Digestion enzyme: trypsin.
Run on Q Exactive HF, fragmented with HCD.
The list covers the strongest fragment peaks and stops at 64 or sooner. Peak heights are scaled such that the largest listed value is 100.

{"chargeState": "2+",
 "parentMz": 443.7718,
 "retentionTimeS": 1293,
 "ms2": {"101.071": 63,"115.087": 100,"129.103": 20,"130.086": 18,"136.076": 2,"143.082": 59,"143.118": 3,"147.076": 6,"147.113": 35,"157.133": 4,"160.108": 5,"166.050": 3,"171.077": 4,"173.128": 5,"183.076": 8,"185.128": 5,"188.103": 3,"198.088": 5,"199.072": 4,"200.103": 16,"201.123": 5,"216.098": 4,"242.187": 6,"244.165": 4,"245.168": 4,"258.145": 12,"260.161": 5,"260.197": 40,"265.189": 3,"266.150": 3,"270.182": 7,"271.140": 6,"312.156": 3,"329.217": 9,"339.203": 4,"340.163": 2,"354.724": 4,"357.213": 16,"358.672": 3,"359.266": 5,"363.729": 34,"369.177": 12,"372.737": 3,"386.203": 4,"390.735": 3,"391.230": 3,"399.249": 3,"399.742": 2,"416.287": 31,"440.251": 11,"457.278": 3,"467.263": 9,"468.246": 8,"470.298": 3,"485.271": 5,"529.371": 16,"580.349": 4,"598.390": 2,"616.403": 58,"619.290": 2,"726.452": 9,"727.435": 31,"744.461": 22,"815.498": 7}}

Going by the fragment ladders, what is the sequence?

The neutral mass calculated from the precursor m/z 443.7718 and charge 2+ is 885.529 Da.

Beginning at water plus a proton (19.018), read the y ions from the C-terminus:
y1 147.113: +128.095 = K
y2 260.197: +113.084 = L/I
y3 359.266: +99.069 = V
y4 416.287: +57.021 = G
y5 529.371: +113.084 = L/I
y6 616.403: +87.032 = S
y7 744.461: +128.058 = Q
y8 815.498: +71.037 = A
Taking the last y ion from MH+ leaves 71.04 = A

Stepping through the b ions from the N-terminus, beginning from a proton (1.007):
b2 143.082: +142.075 = perhaps A + A
b3 271.140: +128.058 = Q

The spectrum is assigned to AAQSLGVIK, calculated mass 885.528 Da. The masses do not tell L from I, so that choice is not read from the ladders.

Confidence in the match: 0.99
Peaks accounted for:
- 115.09: a2
- 101.07: Imm-Q
- 143.08: b2
- 616.40: y6
- 260.20: y2
- 147.11: y1
- 363.73: y7-H2O^2+
- 416.29: y4
- 727.44: y7-NH3
- 744.46: y7
- 129.10: y1-H2O
- 130.09: y1-NH3
- 529.37: y5
- 357.21: internal SLGV
- 200.10: internal AQ
- 258.15: internal SLG
- 726.45: y7-H2O
- 270.18: internal LGV
- 815.50: y8
- 242.19: y2-H2O
- 271.14: b3
- 173.13: internal SL-CO
- 201.12: internal SL
- 198.09: internal QS-H2O
- 359.27: y3
- 216.10: internal QS
- 386.20: internal QSLG
- 372.74: y7^2+
- 265.19: y5^2+
- 188.10: internal QS-CO
- 399.25: y8-H2O^2+
- 340.16: b4-H2O
- 598.39: y6-H2O
- 399.74: y8-NH3^2+